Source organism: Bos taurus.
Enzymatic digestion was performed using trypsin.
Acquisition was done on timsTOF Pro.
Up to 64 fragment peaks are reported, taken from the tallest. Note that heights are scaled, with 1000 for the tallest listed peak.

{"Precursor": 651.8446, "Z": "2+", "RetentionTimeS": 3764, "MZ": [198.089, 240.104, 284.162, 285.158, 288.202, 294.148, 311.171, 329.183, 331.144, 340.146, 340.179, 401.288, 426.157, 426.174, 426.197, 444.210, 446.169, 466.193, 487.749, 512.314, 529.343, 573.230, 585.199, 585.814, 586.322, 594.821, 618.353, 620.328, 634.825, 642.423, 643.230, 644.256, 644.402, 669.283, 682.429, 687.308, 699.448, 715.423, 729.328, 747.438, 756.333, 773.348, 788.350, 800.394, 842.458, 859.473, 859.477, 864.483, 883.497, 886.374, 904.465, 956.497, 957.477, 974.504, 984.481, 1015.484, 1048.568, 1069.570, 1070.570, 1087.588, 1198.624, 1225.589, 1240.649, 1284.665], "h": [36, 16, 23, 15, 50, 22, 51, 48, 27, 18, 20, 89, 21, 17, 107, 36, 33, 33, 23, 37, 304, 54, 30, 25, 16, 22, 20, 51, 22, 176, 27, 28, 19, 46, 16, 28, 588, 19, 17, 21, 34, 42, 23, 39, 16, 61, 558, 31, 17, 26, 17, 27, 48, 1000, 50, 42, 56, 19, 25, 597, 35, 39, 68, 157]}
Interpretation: NTLDC[Carbamidomethyl]GLQILR, high
Chemical formula: C54H95N17O18S
Calculated mass: 1301.6762 Da
Error: -1.2 ppm
Matched intensity: 76%
Bond coverage: 9 of 10
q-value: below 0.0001
Organism: Bos taurus
Assignments: y2 (288.202), y3 (401.288), y4 (529.343), y5 (642.423), y6 (699.448), y7 (859.477), y8 (974.504), y9 (1087.588), y10++ (594.821), b3 (329.183), b4 (444.210), b9 (1015.484), y4-NH3 (512.314), y7-NH3 (842.458), y8-H2O (956.497), y8-NH3 (957.477), y9-H2O (1069.570), y9-NH3 (1070.570), y10-H2O++ (585.814), b2-H2O (198.089), b3-H2O (311.171), b4-H2O (426.197), b7-H2O (756.333), internal-C[Carbamidomethyl]GL (331.144), internal-LDC[Carbamidomethyl]G (446.169)